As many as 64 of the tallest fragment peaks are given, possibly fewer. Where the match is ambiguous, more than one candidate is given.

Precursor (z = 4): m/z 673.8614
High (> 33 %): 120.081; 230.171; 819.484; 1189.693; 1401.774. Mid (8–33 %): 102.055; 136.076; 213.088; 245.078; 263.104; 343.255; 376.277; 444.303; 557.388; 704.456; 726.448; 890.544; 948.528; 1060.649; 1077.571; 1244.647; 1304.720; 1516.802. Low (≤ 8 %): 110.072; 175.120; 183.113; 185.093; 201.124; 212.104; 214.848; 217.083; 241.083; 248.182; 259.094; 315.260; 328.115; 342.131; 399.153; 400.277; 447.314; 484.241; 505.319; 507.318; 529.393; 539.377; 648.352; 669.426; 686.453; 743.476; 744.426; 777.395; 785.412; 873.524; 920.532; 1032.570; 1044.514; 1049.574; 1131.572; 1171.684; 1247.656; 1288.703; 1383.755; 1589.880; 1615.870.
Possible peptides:
* [TMT6plex]-LTIFDEEVDPDEGLFGPGRK[TMT6plex] 0.99
PTMs: a TMT 6/10/11-plex tag on the N-terminus and a TMT 6/10/11-plex tag on K20; Theoretical neutral mass: 2691.4161 Da; Error: +0.1 ppm; Share of listed intensity explained: 85%; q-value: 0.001; Neutral mass: 2691.416 Da; Residues whose order the peaks leave open: G13-L14, P17-R19
Marked peaks: 1401.774 (y11), 1189.693 (y9), 819.484 (b5), 230.171 (whole tag), 120.081 (imm. F), 557.388 (b3), 102.055 (imm. E), 948.528 (b6), 1060.649 (y8), 1304.720 (y10), 444.303 (b2), 1516.802 (y12), 376.277 (y1), 1077.571 (b7), 704.456 (b4), 343.255 (b1), 890.544 (y6), 213.088 (internal DP), 245.078 (internal DE), 726.448 (y5-NH3), 263.104 (internal FD), 743.476 (y5), 1615.870 (y13), 185.093 (internal DP-CO), 529.393 (a3), 241.083 (internal EE-H2O), 1171.684 (y9-H2O), 1383.755 (y11-H2O), 315.260 (a1), 217.083 (internal DE-CO), 212.104 (internal GPG), 539.377 (b3-H2O), 920.532 (a6), 259.094 (internal EE), 686.453 (y4), 1049.574 (a7), 328.115 (internal DPD), 873.524 (y6-NH3), 669.426 (y4-NH3), 399.153 (internal PDEG), 342.131 (internal PDE)

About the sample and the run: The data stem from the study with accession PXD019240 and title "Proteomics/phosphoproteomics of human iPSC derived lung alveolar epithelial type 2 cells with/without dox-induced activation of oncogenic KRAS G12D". In terms of species, the sample is from Homo sapiens. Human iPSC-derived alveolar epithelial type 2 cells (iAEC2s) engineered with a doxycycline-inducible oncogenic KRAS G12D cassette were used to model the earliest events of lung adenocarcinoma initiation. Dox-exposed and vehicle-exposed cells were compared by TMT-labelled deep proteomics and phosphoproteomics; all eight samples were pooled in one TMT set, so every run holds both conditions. Sample conditions: strain: iPSC line with NKX2-1 GFP and SFTPC tdTomato reporters; material: iPSC-derived alveolar epithelial type 2 cells; genotype: doxycycline-inducible KRAS G12D in AAVS1; extract: whole proteome; tmt mix: doxycycline vs vehicle. The proteins had been digested by trypsin. Instrument for these spectra: Q Exactive HF-X. Charge deconvolution was applied to those fragments whose charge was readable.